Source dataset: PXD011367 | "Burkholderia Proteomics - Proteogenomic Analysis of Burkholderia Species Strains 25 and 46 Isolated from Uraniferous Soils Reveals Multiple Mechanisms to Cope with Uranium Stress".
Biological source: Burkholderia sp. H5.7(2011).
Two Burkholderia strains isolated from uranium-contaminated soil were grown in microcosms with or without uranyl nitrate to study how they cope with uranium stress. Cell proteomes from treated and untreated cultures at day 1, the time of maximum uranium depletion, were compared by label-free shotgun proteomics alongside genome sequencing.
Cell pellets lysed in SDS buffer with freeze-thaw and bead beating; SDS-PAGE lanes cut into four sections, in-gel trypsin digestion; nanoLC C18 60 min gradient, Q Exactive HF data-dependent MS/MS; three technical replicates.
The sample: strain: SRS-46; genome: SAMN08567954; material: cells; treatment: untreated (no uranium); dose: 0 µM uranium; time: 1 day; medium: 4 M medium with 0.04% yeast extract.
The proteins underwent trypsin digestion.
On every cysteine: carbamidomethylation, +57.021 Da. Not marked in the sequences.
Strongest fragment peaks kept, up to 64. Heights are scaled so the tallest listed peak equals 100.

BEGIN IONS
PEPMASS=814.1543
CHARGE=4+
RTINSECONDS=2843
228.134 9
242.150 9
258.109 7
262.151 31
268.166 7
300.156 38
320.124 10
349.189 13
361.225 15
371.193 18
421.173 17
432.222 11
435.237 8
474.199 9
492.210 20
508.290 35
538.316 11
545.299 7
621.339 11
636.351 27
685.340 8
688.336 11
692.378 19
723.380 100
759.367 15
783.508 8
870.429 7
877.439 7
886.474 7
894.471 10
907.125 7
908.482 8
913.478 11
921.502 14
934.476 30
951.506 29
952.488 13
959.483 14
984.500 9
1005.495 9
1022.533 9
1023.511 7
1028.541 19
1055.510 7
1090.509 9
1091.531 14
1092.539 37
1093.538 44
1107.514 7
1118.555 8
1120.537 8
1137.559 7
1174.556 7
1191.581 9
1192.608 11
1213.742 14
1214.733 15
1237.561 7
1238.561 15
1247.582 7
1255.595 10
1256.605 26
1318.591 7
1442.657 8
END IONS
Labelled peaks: y2 +SR = 262.151, y3 +V = 361.225, y4 +F = 508.290, y5 +Q = 636.351, y6 +S = 723.380, b5 = 492.210, b7 +PV = 688.336, b8 +A = 759.367, b15 = 1318.591, b5-H2O = 474.199, internal VAA = 242.150, internal AEG = 258.109, internal PVA = 268.166, internal GFD = 320.124, internal VAAE = 371.193, internal TGFD = 421.173
Interpretation: ATGFDPVAAEGGSASVEKIEAAADTGKSQFVSR
Posterior probability: 90%
Could also be: -
Modifications: none
Formula: C139H221N39O51
Theoretical neutral mass: 3252.5899 Da
Intensity explained: 35%
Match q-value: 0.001
Protein: Electron transfer flavoprotein subunit beta (WS90_12520, A0A118KJE1)
Precursor neutral mass: 3252.588 Da
Order taken from the database: A1-D5, P6-V7, A9-S15, V16-K27, S32-R33